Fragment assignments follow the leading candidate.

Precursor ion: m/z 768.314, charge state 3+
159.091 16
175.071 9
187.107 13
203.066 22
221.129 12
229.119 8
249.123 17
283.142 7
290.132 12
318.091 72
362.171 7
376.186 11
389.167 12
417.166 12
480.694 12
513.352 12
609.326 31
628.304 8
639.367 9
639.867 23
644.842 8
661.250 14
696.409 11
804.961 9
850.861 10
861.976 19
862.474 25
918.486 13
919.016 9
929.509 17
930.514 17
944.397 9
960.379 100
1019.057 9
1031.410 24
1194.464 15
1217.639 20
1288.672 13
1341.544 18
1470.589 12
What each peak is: 159.091 -> Imm-W | 175.071 -> a(2) | 203.066 -> b(2) | 229.119 -> internal-VE | 318.091 -> b(3) | 376.186 -> internal-VEF | 389.167 -> a(4) | 417.166 -> b(4) | 480.694 -> y(7)(2+) | 661.250 -> y(5) | 850.861 -> y(13)(2+) | 944.397 -> b(8)-18 | 960.379 -> y(7) | 1031.410 -> y(8) | 1194.464 -> y(9) | 1341.544 -> y(10) | 1470.589 -> y(11)
Possible sequences:
#1 SDDVWMVEFYAP(+15.99)WC(+57.02)GHC(+57.02)K (50%)
#2 SDDVWMVEFYAPW(+15.99)C(+57.02)GHC(+57.02)K (15%)
Measured neutral mass: 2301.920 Da

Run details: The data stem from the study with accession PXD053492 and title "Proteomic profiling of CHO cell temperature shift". The biological source of the sample is Cricetulus griseus. Protease: trypsin. Mass spectrometer Orbitrap Eclipse, fragmentation HCD.